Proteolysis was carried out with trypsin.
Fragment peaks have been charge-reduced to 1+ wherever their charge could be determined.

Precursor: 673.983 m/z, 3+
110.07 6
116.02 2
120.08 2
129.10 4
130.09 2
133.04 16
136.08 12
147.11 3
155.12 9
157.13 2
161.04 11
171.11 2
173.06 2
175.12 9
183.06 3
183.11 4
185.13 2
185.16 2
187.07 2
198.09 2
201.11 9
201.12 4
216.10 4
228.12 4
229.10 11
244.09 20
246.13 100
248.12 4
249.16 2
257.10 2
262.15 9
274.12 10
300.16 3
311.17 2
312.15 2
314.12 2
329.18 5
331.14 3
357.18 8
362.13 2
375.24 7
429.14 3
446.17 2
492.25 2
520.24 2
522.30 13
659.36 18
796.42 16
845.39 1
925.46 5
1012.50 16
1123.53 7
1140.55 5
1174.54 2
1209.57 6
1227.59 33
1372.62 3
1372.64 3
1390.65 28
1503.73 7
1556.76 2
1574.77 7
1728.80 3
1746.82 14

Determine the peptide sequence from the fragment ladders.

Neutral precursor mass: 2018.927 Da, from m/z 673.983 at charge 3+.

y ladder from the C-terminus, baseline water + proton = 19.018:
y1 175.12: +156.10 = R
y2 262.15: +87.03 = S
y3 375.24: +113.09 = L/I
y4 522.30: +147.06 = F
y5 659.36: +137.06 = H
y6 796.42: +137.06 = H
y7 925.46: +129.04 = E
y8 1012.50: +87.04 = S
y9 1140.55: +128.05 = Q
y10 1227.59: +87.04 = S
y11 1390.65: +163.06 = Y
y12 1503.73: +113.08 = L/I
y13 1574.77: +71.04 = A
y15 1746.82: +172.05 = a gap (could be D + G, in either order)
The gap from the last y ion to the whole peptide (MH+) is 273.11, which corresponds to a gap (could be C(+57.02) + L/I, or S + W, in either order)

Series: b; read from: N-terminus; start: a proton (1.007):
b2 274.12: +273.11 = a gap (could be C(+57.02) + L/I, or S + W, in either order)
b3 331.14: +57.02 = G
b4 446.17: +115.03 = D

Reading, N- to C-terminus: <273.11>GDALYSQSEHHFLSR (unresolved stretches are given as masses). Read L as L or I.

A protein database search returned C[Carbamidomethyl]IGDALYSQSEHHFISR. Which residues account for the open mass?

- C[Carbamidomethyl]I: calculated 273.115, observed 273.11
Peptide mass: 2018.927 Da (calculated).

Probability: 0.99
Marked peaks: 110.07: H immonium, 120.08: F immonium, 133.04: a1, 136.08: Y immonium, 157.13: int(AL-CO), 171.11: int(IG), 173.06: int(GD), 175.12: y1, 183.11: int(IS-H2O), 185.13: int(AL), 187.07: int(DA), 198.09: int(SQ-H2O), 201.12: int(IS), 216.10: int(SQ), 244.09: int(GDA), 246.13: a2, 262.15: y2, 274.12: b2, 300.16: int(DAL), 331.14: b3, 357.18: int(IGDA), 375.24: y3, 446.17: b4, 492.25: int(LYSQ), 522.30: y4, 659.36: y5, 796.42: y6, 925.46: y7, 1012.50: y8, 1123.53: y9-NH3, 1140.55: y9, 1209.57: y10-H2O, 1227.59: y10, 1372.64: y11-H2O, 1390.65: y11, 1503.73: y12, 1556.76: y13-H2O, 1574.77: y13, 1728.80: y15-H2O, 1746.82: y15